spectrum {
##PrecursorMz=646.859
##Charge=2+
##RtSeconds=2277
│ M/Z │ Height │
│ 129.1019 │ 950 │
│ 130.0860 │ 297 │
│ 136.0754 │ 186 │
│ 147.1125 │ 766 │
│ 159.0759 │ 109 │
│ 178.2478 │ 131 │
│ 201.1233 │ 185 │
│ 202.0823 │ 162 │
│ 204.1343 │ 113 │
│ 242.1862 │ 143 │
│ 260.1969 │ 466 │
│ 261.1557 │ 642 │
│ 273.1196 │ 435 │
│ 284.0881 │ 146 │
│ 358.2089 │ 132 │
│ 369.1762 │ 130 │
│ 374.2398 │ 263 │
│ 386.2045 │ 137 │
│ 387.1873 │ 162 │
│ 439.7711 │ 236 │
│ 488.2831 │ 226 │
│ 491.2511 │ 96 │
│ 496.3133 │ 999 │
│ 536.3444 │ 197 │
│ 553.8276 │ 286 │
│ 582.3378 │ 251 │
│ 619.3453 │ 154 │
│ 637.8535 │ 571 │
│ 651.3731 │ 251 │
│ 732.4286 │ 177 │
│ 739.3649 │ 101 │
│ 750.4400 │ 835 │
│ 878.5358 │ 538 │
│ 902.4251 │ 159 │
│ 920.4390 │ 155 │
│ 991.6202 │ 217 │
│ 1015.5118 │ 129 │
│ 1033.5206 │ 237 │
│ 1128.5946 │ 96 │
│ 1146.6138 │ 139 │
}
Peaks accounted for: y1-18 at 129.1019; y1-17 at 130.0860; imm(Y) at 136.0754; y1 at 147.1125; a2 at 159.0759; y2-18 at 242.1862; y2 at 260.1969; b3-18 at 284.0881; y7^2 at 439.7711; int VDYL at 491.2511; y8^2 at 496.3133; y4 at 536.3444; y9^2 at 553.8276; y10^2 at 582.3378; precursor-18^2 at 637.8535; y5 at 651.3731; y6-18 at 732.4286; b7-18 at 739.3649; y6 at 750.4400; y7 at 878.5358; b8-18 at 902.4251; b8 at 920.4390; y8 at 991.6202; b9-18 at 1015.5118; b9 at 1033.5206; b10-18 at 1128.5946; b10 at 1146.6138
Peptide candidates: {"EGN(+0.98)LKVDYLLK": "99%"}
Molecular formula: C59H97N13O19 | Calculated mass: 1291.7024 Da | Bonds covered: 10 of 10 | Precursor neutral mass: 1291.703 Da | Order not shown by the fragments: none

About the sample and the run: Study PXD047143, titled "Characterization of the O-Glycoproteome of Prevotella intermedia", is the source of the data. The biological material was derived from Prevotella intermedia ATCC 25611 = DSM 20706. Sample details: strain: ATCC 25611. Digestion was done with trypsin. The instrument used was Orbitrap Fusion Lumos.